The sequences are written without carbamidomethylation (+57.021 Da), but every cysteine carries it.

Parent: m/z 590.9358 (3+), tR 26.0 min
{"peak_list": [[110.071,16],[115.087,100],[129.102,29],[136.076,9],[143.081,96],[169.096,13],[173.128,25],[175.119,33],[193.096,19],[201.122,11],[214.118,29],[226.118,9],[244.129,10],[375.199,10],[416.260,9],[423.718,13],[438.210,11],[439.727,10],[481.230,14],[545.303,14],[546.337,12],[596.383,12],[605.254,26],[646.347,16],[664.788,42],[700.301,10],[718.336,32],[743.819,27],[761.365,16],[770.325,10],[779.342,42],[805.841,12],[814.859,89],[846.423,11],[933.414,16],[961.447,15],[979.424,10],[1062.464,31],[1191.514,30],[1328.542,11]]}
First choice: AAAASAHEEGDDTEQLR [99%]
Formula: C70H111N23O31; Error: +2.2 ppm; Backbone bonds with an ion: 13 of 16; Neutral mass: 1769.786 Da; Order not shown by the fragments: G10-D11, Q15-L16
Peaks accounted for:
ion	m/z
H immonium	110.071
a2	115.087
b2	143.081
y1	175.119
b3	214.118
y3	416.260
y4	545.303
y5	646.347
y11^2	664.788
y12^2	700.301
y13^2	743.819
y6	761.365
y14-18^2	770.325
y14^2	779.342
y15-18^2	805.841
y15^2	814.859
y8	933.414
y9	1062.464
y10	1191.514

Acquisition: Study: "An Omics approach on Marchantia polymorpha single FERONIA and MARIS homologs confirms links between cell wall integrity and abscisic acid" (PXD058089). Organism(s): Marchantia polymorpha. Experimental condition: run type: fraction series; material: thallus with rhizoids; pooled conditions: Tak-1, Tak-2, Mpfer-1, Mpmri-1; extract: strong cation exchange fractionation; fraction: SCX fraction 6. Digestion: trypsin. Spectra from Q Exactive Plus, fragmentation method HCD.